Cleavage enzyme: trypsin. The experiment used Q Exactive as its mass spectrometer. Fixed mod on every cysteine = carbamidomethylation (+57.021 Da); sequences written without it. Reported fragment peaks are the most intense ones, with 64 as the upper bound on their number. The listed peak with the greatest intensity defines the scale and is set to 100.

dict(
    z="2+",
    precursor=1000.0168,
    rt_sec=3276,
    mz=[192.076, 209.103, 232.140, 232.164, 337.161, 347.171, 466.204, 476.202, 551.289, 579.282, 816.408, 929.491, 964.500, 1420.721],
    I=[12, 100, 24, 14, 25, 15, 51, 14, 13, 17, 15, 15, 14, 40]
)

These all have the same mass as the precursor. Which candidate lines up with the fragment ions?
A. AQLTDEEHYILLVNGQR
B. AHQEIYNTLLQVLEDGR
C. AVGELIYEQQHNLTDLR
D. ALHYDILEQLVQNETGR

Choice B, AHQEIYNTLLQVLEDGR.

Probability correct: 0.99
Ion assignments: 209.10 -> b2 | 232.14 -> y2 | 337.16 -> b3 | 347.17 -> y3 | 466.20 -> b4 | 476.20 -> y4 | 551.29 -> a5 | 579.28 -> b5 | 816.41 -> y7 | 929.49 -> y8 | 964.50 -> y16^2 | 1420.72 -> y12